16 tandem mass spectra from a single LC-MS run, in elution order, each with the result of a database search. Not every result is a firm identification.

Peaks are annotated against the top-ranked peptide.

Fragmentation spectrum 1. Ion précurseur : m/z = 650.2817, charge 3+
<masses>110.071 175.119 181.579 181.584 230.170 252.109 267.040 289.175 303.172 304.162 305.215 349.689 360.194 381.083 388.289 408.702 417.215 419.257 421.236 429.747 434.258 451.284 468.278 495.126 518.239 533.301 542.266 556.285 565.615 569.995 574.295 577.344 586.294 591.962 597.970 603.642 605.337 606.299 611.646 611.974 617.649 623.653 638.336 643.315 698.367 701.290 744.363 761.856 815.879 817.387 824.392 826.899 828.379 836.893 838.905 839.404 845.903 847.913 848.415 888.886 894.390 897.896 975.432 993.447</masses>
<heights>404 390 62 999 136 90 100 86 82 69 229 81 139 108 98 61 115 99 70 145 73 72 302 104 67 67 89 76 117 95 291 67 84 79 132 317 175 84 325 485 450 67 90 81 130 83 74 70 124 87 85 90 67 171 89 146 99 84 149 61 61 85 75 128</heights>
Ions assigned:
110.071  imm(H)
175.119  y(1)
303.172  b(2)²⁺
305.215  cleaved tag
360.194  b(3)²⁺
408.702  b(4)-NH3²⁺
417.215  b(4)²⁺
468.278  b(1)
556.285  y(5)-H2O
574.295  y(5)
577.344  a(2)
605.337  b(2)
643.315  y(6)-H3PO4
744.363  y(7)-H3PO4
993.447  b(5)
Plausible peptides:
1. [+304.2071]-YHNNC[+57.0215]NTS[+79.9663]PSNTR: 95%
Error: +0.7 ppm
Intensity explained: 28%
Cleavages seen: 7 of 12

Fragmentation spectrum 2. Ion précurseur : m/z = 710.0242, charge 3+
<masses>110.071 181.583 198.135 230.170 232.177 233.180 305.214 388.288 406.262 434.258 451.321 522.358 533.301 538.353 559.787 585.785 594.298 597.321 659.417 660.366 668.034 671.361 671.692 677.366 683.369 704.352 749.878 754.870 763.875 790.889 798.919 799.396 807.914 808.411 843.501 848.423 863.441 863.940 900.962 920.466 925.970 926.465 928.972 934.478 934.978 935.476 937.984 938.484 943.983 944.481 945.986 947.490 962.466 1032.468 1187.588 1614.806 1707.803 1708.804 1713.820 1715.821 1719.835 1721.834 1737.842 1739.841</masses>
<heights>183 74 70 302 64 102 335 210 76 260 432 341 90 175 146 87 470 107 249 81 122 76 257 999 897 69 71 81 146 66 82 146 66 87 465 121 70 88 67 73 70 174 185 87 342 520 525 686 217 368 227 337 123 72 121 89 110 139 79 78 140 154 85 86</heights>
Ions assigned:
110.071  imm(H)
305.214  cleaved tag
406.262  a(1)
434.258  b(1)
451.321  y(1)
522.358  y(2)
559.787  b(6)²⁺
594.298  b(7)-H3PO4²⁺
597.321  b(2)
659.417  y(3)
660.366  y(9)-H3PO4²⁺
677.366  parent-H3PO4³⁺
683.369  a(3)
704.352  parent-NH3³⁺
754.870  b(10)-H3PO4²⁺
798.919  y(11)-H3PO4²⁺
843.501  y(5)
848.423  b(4)
962.466  b(5)
1187.588  b(7)-H3PO4
Plausible peptides:
1. [+304.2071]-EYNHNRS[+79.9663]PSHAK[+304.2071]: 99%
Error: -0.0 ppm
Intensity explained: 44%
Cleavages seen: 9 of 11

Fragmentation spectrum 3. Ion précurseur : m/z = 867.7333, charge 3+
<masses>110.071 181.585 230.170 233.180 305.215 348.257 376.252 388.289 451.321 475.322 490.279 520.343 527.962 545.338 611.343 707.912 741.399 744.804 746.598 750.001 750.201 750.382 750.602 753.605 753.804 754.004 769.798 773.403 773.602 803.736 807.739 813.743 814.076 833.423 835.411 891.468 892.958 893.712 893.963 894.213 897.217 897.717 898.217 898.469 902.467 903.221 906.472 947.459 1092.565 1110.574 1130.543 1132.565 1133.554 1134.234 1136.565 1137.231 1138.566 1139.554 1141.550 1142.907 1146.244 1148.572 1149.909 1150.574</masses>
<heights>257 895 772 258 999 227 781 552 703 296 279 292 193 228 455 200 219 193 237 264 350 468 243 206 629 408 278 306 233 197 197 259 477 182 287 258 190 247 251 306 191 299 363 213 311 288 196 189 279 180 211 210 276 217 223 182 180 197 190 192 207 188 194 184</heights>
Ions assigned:
305.215  cleaved tag
348.257  a(1)
376.252  b(1)
451.321  y(1)
475.322  b(2)
490.279  y(5)²⁺
611.343  y(7)²⁺
750.382  b(4)
947.459  b(6)-CH4SO
Plausible peptides:
1. [+304.2071]-AVC[+57.0215]DM[+15.9949]NS[+79.9663]SDIEERNEK[+304.2071]: 55%
2. [+304.2071]-AVC[+57.0215]DM[+15.9949]NSS[+79.9663]DIEERNEK[+304.2071]: 35%

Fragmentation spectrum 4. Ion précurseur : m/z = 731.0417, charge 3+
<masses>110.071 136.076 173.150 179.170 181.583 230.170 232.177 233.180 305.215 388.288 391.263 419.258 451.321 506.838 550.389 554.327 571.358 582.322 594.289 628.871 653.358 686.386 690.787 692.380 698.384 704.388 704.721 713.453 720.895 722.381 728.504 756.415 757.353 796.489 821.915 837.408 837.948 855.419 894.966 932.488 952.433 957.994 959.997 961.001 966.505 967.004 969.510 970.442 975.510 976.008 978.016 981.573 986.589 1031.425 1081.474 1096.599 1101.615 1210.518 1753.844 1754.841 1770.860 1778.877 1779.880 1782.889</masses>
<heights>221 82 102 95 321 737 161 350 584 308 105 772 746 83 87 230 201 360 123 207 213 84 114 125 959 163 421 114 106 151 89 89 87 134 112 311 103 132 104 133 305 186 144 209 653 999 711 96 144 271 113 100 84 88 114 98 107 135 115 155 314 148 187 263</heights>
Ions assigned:
136.076  imm(Y)
305.215  cleaved tag
391.263  a(1)
419.258  b(1)
451.321  y(1)
506.838  y(3)²⁺
554.327  a(2)
571.358  y(4)²⁺
582.322  b(2)
628.871  y(5)²⁺
653.358  b(3)
686.386  y(6)²⁺
698.384  parent-H3PO4³⁺
720.895  y(7)-H3PO4²⁺
722.381  b(4)-H3PO4
756.415  y(8)-H3PO4²⁺
821.915  b(9)-H3PO4²⁺
837.408  b(5)-H3PO4
837.948  y(9)-H3PO4²⁺
952.433  b(6)-H3PO4
1081.474  b(7)-H3PO4
1210.518  b(8)-H3PO4
1754.841  y(9)-H2O
Plausible peptides:
1. [+304.2071]-NYAS[+79.9663]DDEEK[+304.2071]K[+304.2071]: 99%
Error: +0.2 ppm
Intensity explained: 40%
Cleavages seen: 8 of 9

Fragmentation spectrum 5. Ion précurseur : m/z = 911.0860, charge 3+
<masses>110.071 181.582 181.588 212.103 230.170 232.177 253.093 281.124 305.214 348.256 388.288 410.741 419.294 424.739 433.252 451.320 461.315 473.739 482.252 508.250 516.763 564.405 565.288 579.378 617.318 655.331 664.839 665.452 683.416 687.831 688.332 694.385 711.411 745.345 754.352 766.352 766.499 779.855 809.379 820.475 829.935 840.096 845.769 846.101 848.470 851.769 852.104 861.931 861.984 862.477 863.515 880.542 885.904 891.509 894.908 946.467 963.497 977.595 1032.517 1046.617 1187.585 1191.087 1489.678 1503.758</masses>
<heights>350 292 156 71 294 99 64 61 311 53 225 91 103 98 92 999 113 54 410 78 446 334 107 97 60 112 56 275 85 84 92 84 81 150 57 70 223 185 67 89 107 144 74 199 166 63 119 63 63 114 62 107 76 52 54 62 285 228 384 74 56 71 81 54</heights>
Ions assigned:
110.071  imm(H)
212.103  internal-PN
253.093  internal-HD
305.214  cleaved tag
424.739  b(4)²⁺
451.320  y(1)
461.315  b(1)
473.739  b(5)-NH3²⁺
482.252  b(5)²⁺
516.763  b(6)-H3PO4²⁺
564.405  y(2)
565.288  b(7)-H3PO4²⁺
665.452  y(3)
683.416  a(3)
687.831  b(9)-H3PO4²⁺
688.332  b(9)-H3PO4²⁺ isotope
694.385  b(3)-NH3
711.411  b(3)
745.345  b(10)-H3PO4²⁺
766.499  y(4)
820.475  a(4)
848.470  b(4)
863.515  y(5)-NH3
880.542  y(5)
946.467  b(5)-NH3
963.497  b(5)
977.595  y(6)
1032.517  b(6)-H3PO4
1046.617  y(7)-H3PO4
1489.678  b(10)-H3PO4
Plausible peptides:
1. [+304.2071]-RSYHDS[+79.9663]PMNDS[+79.9663]PNTTLK[+304.2071]: 99%
Error: -0.3 ppm
Intensity explained: 63%
Cleavages seen: 10 of 16

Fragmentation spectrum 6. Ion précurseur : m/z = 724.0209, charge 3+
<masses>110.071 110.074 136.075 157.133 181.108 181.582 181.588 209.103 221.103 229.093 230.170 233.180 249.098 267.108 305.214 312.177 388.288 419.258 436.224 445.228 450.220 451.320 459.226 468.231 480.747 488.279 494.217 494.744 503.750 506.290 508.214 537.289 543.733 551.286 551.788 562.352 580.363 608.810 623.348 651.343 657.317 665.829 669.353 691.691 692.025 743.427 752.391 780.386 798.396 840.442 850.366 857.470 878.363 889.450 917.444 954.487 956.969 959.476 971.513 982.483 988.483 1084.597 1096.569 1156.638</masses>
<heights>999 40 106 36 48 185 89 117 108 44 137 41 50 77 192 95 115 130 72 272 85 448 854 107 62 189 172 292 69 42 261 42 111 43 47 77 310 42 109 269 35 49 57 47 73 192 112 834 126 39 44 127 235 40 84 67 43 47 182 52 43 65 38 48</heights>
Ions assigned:
110.071  imm(H)
136.075  imm(Y)
181.108  internal-HA-CO
209.103  internal-HA
229.093  internal-NN
249.098  internal-EH-H2O
267.108  internal-EH
305.214  cleaved tag
419.258  b(1)
451.320  y(1)
459.226  b(5)-H3PO4²⁺
488.279  b(2)-H3PO4
494.744  b(6)-H3PO4²⁺
508.214  b(5)²⁺
543.733  b(6)²⁺
551.286  b(7)-H3PO4²⁺
551.788  b(7)-H3PO4²⁺ isotope
562.352  y(2)-H2O
580.363  y(2)
651.343  b(3)-H3PO4
743.427  y(3)
780.386  b(4)-H3PO4
840.442  y(4)-NH3
850.366  a(4)
857.470  y(4)
878.363  b(4)
917.444  b(5)-H3PO4
954.487  y(5)-NH3
971.513  y(5)
988.483  b(6)-H3PO4
1084.597  y(6)
Plausible peptides:
1. [+304.2071]-NS[+79.9663]YEHAINNYEK[+304.2071]: 99%
Error: +0.9 ppm
Intensity explained: 71%
Cleavages seen: 9 of 11

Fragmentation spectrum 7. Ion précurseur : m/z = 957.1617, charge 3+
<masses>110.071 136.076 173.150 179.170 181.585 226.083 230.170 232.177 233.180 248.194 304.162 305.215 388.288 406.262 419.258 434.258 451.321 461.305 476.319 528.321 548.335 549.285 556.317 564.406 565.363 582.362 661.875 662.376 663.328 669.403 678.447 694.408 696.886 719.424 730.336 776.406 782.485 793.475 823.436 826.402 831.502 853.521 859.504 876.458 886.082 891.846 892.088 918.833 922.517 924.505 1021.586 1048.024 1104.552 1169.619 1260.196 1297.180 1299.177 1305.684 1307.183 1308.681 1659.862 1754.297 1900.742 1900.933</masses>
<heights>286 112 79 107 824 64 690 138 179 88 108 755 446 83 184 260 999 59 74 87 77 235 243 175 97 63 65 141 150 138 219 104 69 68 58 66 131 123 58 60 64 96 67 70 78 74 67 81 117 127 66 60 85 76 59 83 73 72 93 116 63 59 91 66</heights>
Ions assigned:
305.215  cleaved tag
406.262  a(1)
434.258  b(1)
451.321  y(1)
549.285  b(2)
564.406  y(2)
662.376  b(6)²⁺
663.328  b(3)
678.447  y(3)
696.886  b(7)-H3PO4²⁺
776.406  b(4)
793.475  y(4)
922.517  y(5)
924.505  parent-H3PO4³⁺
1021.586  y(6)
1104.552  b(14)-H3PO4²⁺
1169.619  y(15)-H3PO4²⁺
Plausible peptides:
1. [+304.2071]-EDNIK[+304.2071]DS[+79.9663]TQEVEDNIK[+304.2071]: 95%
Error: +2.0 ppm
Intensity explained: 38%
Cleavages seen: 11 of 15

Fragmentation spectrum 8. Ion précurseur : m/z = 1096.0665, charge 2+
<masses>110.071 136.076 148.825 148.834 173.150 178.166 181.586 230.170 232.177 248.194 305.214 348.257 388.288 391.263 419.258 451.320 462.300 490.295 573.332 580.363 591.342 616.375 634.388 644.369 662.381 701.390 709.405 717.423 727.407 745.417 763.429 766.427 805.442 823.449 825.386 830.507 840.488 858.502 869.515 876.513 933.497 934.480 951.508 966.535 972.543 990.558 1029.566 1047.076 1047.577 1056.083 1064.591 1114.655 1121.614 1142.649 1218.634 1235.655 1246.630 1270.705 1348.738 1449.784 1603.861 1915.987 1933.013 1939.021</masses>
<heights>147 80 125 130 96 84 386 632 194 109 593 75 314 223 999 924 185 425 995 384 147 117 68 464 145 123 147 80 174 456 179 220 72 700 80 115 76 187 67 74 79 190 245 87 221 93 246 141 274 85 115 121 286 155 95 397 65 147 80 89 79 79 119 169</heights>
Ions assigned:
305.214  cleaved tag
391.263  a(1)
419.258  b(1)
451.320  y(1)
462.300  a(2)
490.295  b(2)
573.332  b(3)-H2O
580.363  y(2)
591.342  b(3)
634.388  a(4)
644.369  b(4)-H2O
662.381  b(4)
709.405  y(3)
745.417  b(5)-H3PO4
766.427  y(4)
805.442  y(5)-H2O
823.449  y(5)
825.386  b(5)-H2O
858.502  b(6)-H3PO4
933.497  y(6)-H2O
934.480  y(6)-NH3
951.508  y(6)
972.543  b(7)-H3PO4
1029.566  b(8)-H3PO4
1047.076  parent-H3PO4²⁺
1047.577  parent-H3PO4²⁺ isotope
1064.591  y(7)
1121.614  y(8)
1142.649  b(9)-H3PO4
1218.634  y(9)-NH3
1235.655  y(9)
1270.705  b(10)-H3PO4
1348.738  y(10)
1603.861  y(13)-H3PO4
Plausible peptides:
1. [+304.2071]-NATAT[+79.9663]INGLQGGEEK[+304.2071]: 85%
2. [+304.2071]-NAT[+79.9663]ATINGLQGGEEK[+304.2071]: 15%
Error: +0.3 ppm
Intensity explained: 70%
Cleavages seen: 14 of 14

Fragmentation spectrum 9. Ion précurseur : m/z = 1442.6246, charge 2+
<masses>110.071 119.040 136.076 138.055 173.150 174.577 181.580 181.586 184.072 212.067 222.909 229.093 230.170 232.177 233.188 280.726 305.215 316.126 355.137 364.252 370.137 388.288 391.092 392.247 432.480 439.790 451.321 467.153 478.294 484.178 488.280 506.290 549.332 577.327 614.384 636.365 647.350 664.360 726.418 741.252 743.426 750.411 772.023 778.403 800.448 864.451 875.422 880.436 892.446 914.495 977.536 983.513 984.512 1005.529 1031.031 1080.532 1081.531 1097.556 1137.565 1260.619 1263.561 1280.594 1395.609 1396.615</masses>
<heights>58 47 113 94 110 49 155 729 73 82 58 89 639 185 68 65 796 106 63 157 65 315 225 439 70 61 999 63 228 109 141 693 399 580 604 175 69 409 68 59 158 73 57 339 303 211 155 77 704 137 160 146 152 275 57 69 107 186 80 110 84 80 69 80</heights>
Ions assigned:
136.076  imm(Y)
229.093  internal-NN
305.215  cleaved tag
316.126  internal-SNN
364.252  a(1)
391.092  internal-C[+57.0215]DD
392.247  b(1)
451.321  y(1)
478.294  a(2)
488.280  b(2)-H2O
506.290  b(2)
549.332  a(3)
577.327  b(3)
614.384  y(2)
636.365  a(4)
664.360  b(4)
743.426  y(3)
750.411  a(5)
778.403  b(5)
800.448  y(4)
864.451  a(6)
875.422  b(6)-NH3
892.446  b(6)
914.495  y(5)
977.536  a(7)
983.513  y(6)-H3PO4
984.512  y(6)-H3PO4 isotope
1005.529  b(7)
1097.556  y(7)-H3PO4
1260.619  y(8)-H3PO4
1263.561  b(9)-NH3
1280.594  b(9)
1395.609  b(10)
1396.615  b(10) isotope
Plausible peptides:
1. [+304.2071]-SNASNNIC[+57.0215]DDMYNS[+79.9663]NGEYK[+304.2071]: 99%
Error: +0.3 ppm
Intensity explained: 72%
Cleavages seen: 14 of 18

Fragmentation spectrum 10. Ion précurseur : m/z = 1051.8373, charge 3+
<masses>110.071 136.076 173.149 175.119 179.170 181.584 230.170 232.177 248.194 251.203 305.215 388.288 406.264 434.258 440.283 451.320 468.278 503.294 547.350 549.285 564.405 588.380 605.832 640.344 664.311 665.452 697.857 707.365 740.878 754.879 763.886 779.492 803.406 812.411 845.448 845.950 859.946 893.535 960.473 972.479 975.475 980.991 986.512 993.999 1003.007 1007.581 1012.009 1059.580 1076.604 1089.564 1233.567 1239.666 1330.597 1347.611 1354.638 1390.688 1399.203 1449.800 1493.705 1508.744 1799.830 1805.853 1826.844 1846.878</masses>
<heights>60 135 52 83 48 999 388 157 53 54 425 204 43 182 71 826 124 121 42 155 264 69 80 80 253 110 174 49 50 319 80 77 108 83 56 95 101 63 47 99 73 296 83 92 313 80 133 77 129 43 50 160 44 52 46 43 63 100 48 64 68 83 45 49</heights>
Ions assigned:
136.076  imm(Y)
305.215  cleaved tag
406.264  a(1)
434.258  b(1)
451.320  y(1)
547.350  internal-NK[+304.2071]
549.285  b(2)
564.405  y(2)
605.832  b(5)²⁺
640.344  b(6)-H3PO4²⁺
664.311  b(3)
665.452  y(3)
697.857  b(7)-H3PO4²⁺
754.879  b(8)-H3PO4²⁺
779.492  y(4)
803.406  b(9)-H3PO4²⁺
859.946  b(10)-H3PO4²⁺
893.535  y(5)
1007.581  y(6)
1076.604  y(7)-H3PO4
1239.666  y(8)-H3PO4
1449.800  y(10)-H3PO4
1508.744  b(8)-H3PO4
1799.830  b(10)-NH3
Plausible peptides:
1. [+304.2071]-EDDNK[+304.2071]S[+79.9663]DNPLYS[+79.9663]NNNTLK[+304.2071]: 99%
Error: +0.5 ppm
Intensity explained: 46%
Cleavages seen: 10 of 17

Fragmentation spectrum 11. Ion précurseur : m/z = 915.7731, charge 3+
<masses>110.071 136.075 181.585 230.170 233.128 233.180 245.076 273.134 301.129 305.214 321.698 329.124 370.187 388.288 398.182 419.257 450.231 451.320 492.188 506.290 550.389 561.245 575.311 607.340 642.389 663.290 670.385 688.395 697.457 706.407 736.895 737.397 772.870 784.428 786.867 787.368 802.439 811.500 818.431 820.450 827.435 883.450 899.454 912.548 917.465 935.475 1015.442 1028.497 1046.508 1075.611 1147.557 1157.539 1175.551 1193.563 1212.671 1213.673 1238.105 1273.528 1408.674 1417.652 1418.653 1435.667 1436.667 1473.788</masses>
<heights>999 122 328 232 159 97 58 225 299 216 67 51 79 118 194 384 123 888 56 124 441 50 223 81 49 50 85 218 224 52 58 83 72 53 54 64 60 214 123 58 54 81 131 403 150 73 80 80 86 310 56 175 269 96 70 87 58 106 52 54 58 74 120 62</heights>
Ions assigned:
110.071  imm(H)
136.075  imm(Y)
245.076  internal-DE
273.134  internal-YH-CO
301.129  internal-YH
305.214  cleaved tag
398.182  internal-PYH
419.257  b(1)
451.320  y(1)
506.290  b(2)
550.389  y(2)
561.245  internal-PYHY
575.311  b(3)-H3PO4
688.395  b(4)-H3PO4
697.457  y(3)
736.895  y(9)²⁺
737.397  y(9)²⁺ isotope
786.867  b(11)-H3PO4²⁺
787.368  b(11)-H3PO4²⁺ isotope
802.439  b(5)-H3PO4
811.500  y(4)
912.548  y(5)
917.465  b(6)-H3PO4
1015.442  b(6)
1028.497  y(14)-NH3²⁺
1046.508  b(7)-H3PO4
1075.611  y(6)
1175.551  b(8)-H3PO4
1212.671  y(7)
1213.673  y(7) isotope
1273.528  b(8)
1435.667  b(10)-H3PO4
1436.667  b(10)-H3PO4 isotope
Plausible peptides:
1. [+304.2071]-NSS[+79.9663]INDEEPYHYTNFVK[+304.2071]: 98%
Error: -0.2 ppm
Intensity explained: 71%
Cleavages seen: 11 of 16

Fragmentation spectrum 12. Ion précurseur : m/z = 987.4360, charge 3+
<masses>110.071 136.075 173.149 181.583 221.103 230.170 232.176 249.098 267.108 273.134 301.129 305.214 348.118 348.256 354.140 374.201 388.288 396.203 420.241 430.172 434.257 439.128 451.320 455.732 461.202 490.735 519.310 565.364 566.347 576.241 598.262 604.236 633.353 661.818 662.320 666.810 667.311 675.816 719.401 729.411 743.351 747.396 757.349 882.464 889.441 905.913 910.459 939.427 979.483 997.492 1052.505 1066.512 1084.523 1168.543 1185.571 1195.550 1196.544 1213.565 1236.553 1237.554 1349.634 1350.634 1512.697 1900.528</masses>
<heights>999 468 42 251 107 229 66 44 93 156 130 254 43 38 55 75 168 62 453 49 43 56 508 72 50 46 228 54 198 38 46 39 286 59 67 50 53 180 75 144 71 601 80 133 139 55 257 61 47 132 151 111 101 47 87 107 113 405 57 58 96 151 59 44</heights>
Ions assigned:
110.071  imm(H)
136.075  imm(Y)
249.098  internal-EH-H2O
267.108  internal-EH
273.134  internal-HY-CO
301.129  internal-HY
305.214  cleaved tag
354.140  internal-SEH
420.241  b(1)
430.172  internal-EHY
439.128  internal-DYC[+57.0215]
451.320  y(1)
519.310  b(2)
566.347  y(2)
633.353  b(3)
666.810  b(9)-H2O²⁺
667.311  b(9)-H2O²⁺ isotope
675.816  b(9)²⁺
719.401  a(4)
729.411  y(3)
747.396  b(4)
757.349  b(10)²⁺
882.464  a(5)
889.441  y(4)
905.913  b(13)-H3PO4²⁺
910.459  b(5)
979.483  b(6)-H2O
997.492  b(6)
1052.505  y(5)
1066.512  b(7)-H2O
1084.523  b(7)
1185.571  a(8)
1195.550  b(8)-H2O
1196.544  b(8)-NH3
1213.565  b(8)
1236.553  y(7)-H3PO4
1237.554  y(7)-H3PO4 isotope
1349.634  y(8)-H3PO4
1350.634  b(9)
1512.697  y(9)-H3PO4
Plausible peptides:
1. [+304.2071]-DVNNYSSEHYLS[+79.9663]DYC[+57.0215]YDK[+304.2071]: 99%
Error: -0.2 ppm
Intensity explained: 80%
Cleavages seen: 15 of 17

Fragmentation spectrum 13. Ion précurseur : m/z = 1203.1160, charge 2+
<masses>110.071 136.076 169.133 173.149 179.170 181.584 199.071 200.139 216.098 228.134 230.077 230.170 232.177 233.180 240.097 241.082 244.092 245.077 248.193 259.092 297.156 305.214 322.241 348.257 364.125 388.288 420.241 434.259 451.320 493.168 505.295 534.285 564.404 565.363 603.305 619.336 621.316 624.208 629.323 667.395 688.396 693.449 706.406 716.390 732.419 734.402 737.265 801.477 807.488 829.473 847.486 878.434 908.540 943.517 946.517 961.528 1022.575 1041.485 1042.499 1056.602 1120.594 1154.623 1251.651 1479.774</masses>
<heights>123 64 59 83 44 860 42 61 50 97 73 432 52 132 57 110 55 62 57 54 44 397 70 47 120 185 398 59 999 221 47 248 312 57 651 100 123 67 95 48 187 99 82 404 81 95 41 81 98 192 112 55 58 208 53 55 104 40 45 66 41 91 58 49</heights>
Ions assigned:
200.139  internal-IN-CO
216.098  internal-NT
228.134  internal-IN
230.077  internal-ND
244.092  internal-NE
305.214  cleaved tag
420.241  b(1)
451.320  y(1)
534.285  b(2)
564.404  y(2)
603.305  b(3)-H3PO4
693.449  y(3)
716.390  b(4)-H3PO4
807.488  y(4)
829.473  b(5)-H3PO4
908.540  y(5)
943.517  b(6)-H3PO4
1022.575  y(6)
1041.485  b(6)
1056.602  b(7)-H3PO4
1251.651  y(8)
Plausible peptides:
1. [+304.2071]-DNS[+79.9663]IININDNTNEIK[+304.2071]: 99%
Error: +1.8 ppm
Intensity explained: 50%
Cleavages seen: 10 of 14

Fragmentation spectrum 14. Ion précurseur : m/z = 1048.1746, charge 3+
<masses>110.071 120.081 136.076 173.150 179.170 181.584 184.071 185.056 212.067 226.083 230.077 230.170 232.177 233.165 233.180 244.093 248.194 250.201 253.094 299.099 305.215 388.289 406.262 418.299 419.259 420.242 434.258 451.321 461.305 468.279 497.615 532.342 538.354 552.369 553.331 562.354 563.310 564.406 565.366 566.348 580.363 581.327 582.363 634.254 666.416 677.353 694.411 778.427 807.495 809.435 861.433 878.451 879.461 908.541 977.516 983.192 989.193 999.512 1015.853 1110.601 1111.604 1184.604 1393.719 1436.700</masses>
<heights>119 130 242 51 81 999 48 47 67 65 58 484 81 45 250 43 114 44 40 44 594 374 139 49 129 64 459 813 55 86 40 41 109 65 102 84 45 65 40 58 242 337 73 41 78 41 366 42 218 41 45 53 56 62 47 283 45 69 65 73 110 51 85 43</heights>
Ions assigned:
120.081  imm(F)
305.215  cleaved tag
406.262  a(1)
434.258  b(1)
451.321  y(1)
553.331  a(2)
562.354  y(2)-H2O
563.310  b(2)-H2O
580.363  y(2)
581.327  b(2)
666.416  a(3)
694.411  b(3)
807.495  b(4)
809.435  y(4)
878.451  y(5)-H3PO4
879.461  y(5)-H3PO4 isotope
908.541  b(5)
1110.601  b(7)
1393.719  b(10)-H3PO4
Plausible peptides:
1. [+304.2071]-EFIITSDVDS[+79.9663]NEK[+304.2071]S[+79.9663]NDEK[+304.2071]: 85%
2. [+304.2071]-EFIITS[+79.9663]DVDSNEK[+304.2071]S[+79.9663]NDEK[+304.2071]: 10%
Error: +1.3 ppm
Intensity explained: 44%
Cleavages seen: 9 of 17

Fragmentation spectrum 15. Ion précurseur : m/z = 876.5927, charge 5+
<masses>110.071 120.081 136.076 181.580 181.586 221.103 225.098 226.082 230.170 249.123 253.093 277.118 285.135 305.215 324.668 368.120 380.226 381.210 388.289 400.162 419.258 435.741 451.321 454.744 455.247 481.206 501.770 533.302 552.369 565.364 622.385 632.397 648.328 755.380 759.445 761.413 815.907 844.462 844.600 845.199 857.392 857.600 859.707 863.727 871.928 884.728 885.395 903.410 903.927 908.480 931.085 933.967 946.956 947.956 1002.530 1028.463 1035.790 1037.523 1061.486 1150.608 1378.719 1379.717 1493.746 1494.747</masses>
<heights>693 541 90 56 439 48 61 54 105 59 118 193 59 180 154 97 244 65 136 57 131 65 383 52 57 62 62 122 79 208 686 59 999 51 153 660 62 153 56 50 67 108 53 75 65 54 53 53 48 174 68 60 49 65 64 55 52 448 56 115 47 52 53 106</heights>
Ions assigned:
110.071  imm(H)
120.081  imm(F)
225.098  internal-DH-CO
249.123  internal-FE-CO
253.093  internal-DH
277.118  internal-FE
285.135  internal-HF
305.215  cleaved tag
368.120  internal-DDH
380.226  y(4)²⁺
400.162  internal-DHF
419.258  b(1)
435.741  y(5)-H2O²⁺
451.321  y(1)
481.206  internal-LDDH
501.770  y(6)²⁺
533.302  b(2)
565.364  y(2)
622.385  y(3)
648.328  b(3)
759.445  y(4)
761.413  b(4)
815.907  b(11)²⁺
908.480  b(5)
946.956  b(13)²⁺
1002.530  y(6)
1037.523  b(6)
1150.608  b(7)
1378.719  b(9)
1379.717  b(9) isotope
1493.746  b(10)
Plausible peptides:
1. [+304.2071]-NNDIFEILDDHFDEDS[+79.9663]DRPEDM[+15.9949]NSINEHGNK[+304.2071]: 60%
2. [+304.2071]-NNDIFEILDDHFDEDSDRPEDM[+15.9949]NS[+79.9663]INEHGNK[+304.2071]: 40%

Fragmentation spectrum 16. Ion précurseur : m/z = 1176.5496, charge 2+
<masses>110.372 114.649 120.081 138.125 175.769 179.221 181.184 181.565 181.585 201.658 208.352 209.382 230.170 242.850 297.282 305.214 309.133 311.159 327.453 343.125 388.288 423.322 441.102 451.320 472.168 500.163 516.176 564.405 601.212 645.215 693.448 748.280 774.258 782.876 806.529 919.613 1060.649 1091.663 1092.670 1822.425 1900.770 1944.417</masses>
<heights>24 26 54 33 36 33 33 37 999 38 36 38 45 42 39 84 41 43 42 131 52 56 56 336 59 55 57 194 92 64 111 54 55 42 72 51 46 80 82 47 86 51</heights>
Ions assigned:
120.081  imm(F)
305.214  cleaved tag
441.102  internal-TGS[+79.9663]D
451.320  y(1)
516.176  b(5)-H3PO4
564.405  y(2)
645.215  b(6)-H3PO4
693.448  y(3)
774.258  b(7)-H3PO4
806.529  y(4)
919.613  y(5)
1091.663  y(7)
1092.670  y(7) isotope
Plausible peptides:
1. [+42.0106]-MTGS[+79.9663]DEEFEIGDILEIK[+304.2071]: 85%
2. [+42.0106]-MT[+79.9663]GSDEEFEIGDILEIK[+304.2071]: 15%
Error: +1.3 ppm
Intensity explained: 36%
Cleavages seen: 6 of 16

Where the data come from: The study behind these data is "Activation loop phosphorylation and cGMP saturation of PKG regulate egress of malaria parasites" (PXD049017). The sample was taken from Plasmodium falciparum 3D7. Sample conditions: strain: 3D7; material: schizonts; treatment: compound 2 for 2 h then washout for 15 min; extract: phosphopeptides (SMOAC TiO2 and Fe-NTA), high pH reversed-phase fraction; tmt mix: PKG-GFP control, pkg T695A and pkg T695E lines (rapamycin treated), 3 biological x 2 technical replicates; fraction: 4. The peptides come from proteins digested with trypsin. Precursors were fragmented using HCD; instrument: Orbitrap Eclipse.